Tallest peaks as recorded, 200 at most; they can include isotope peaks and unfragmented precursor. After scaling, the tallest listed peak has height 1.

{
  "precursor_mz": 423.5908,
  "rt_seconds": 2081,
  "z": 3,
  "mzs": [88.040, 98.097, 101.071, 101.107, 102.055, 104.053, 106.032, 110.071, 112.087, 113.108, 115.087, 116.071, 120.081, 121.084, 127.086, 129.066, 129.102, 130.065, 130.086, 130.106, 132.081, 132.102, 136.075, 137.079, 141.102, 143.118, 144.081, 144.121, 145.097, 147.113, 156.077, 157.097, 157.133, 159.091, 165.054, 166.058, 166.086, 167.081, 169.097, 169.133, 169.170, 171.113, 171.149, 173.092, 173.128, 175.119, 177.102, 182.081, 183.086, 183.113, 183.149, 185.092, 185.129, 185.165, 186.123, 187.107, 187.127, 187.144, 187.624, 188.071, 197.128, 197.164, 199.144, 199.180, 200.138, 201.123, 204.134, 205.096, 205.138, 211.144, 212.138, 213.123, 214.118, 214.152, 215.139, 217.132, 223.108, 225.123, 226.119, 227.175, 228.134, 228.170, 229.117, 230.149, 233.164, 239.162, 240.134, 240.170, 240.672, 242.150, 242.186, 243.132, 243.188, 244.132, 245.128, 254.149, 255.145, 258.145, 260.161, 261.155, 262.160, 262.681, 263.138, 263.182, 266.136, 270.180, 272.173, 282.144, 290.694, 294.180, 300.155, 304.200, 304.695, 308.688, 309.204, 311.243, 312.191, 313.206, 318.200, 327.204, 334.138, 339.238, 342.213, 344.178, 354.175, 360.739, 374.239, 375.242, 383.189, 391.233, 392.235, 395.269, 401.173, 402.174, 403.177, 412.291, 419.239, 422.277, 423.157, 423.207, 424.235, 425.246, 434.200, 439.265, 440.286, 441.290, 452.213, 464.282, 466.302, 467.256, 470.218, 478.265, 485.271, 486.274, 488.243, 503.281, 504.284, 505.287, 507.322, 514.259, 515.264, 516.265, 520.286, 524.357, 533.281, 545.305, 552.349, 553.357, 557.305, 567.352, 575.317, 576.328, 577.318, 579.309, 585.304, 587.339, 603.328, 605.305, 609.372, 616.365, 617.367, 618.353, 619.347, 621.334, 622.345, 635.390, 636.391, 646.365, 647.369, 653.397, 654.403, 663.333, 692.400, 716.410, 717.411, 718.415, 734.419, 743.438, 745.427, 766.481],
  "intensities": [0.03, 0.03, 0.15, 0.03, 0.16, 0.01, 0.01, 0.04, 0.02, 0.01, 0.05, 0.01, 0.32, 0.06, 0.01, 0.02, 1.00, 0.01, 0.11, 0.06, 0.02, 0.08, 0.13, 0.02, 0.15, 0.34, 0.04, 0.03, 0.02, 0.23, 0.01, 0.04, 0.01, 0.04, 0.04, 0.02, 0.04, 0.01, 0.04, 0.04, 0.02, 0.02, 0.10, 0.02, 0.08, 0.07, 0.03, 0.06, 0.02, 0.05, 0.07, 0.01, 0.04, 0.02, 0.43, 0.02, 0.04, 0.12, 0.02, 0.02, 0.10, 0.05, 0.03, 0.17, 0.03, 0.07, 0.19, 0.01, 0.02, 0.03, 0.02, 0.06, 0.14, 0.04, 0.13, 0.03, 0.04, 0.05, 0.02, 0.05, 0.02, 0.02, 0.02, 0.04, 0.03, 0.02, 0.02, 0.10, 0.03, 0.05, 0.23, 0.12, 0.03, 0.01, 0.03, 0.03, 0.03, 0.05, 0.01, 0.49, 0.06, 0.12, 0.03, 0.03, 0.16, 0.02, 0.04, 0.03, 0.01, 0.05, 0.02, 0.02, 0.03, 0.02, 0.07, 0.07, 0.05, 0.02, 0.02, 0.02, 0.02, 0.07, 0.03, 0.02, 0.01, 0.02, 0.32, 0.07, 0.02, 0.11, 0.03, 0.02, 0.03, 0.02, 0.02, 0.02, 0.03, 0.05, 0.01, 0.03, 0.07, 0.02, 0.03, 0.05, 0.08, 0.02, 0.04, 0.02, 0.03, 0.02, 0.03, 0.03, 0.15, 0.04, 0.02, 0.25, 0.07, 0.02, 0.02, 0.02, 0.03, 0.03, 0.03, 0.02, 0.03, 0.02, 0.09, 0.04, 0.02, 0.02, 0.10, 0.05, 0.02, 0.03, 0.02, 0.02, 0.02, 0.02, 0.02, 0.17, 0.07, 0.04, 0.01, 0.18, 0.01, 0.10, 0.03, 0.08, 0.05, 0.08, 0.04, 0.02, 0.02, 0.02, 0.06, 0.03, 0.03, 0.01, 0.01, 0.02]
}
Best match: [Carbamidomethyl]-GVKPITLELGGK, likely, 70%
Precursor neutral mass: 1267.751 Da
Fragment matches: 101.107 is Imm-K | 102.055 is Imm-E | 129.102 is y1-H2O | 130.086 is y1-NH3 | 130.106 is y1-H2O 13C | 147.113 is y1 | 186.123 is a2 | 187.107 is y2-NH3 | 187.127 is a2 13C | 187.624 is y4(2+) | 204.134 is y2 | 205.138 is y2 13C | 214.118 is b2 | 228.134 is LGG internal | 244.132 is y3-NH3 | 261.155 is y3 | 262.160 is y3 13C | 282.144 is ELG-H2O internal | 294.180 is PIT-H2O internal | 300.155 is ELG internal | 308.688 is y6(2+) | 312.191 is PIT internal | 318.200 is b6-H2O(2+) | 327.204 is b6(2+) | 339.238 is KPI internal | 342.213 is b3 | 344.178 is TLE internal | 374.239 is y4 | 375.242 is y4 13C | 439.265 is b4 | 440.286 is KPIT internal | 441.290 is KPIT internal 13C | 464.282 is y9(2+) | 485.271 is y5-H2O | 486.274 is y5-H2O 13C | 503.281 is y5 | 504.284 is y5 13C | 505.287 is y5 13C2 | 524.357 is a5 | 552.349 is b5 | 553.357 is b5 13C | 616.365 is y6 | 617.367 is y6 13C | 635.390 is b6-H2O | 636.391 is b6-H2O 13C | 653.397 is b6 | 654.403 is b6 13C | 717.411 is y7 | 718.415 is y7 13C | 766.481 is b7

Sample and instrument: The sample: material: liver. For digestion, trypsin was used. Fragmentation | HCD.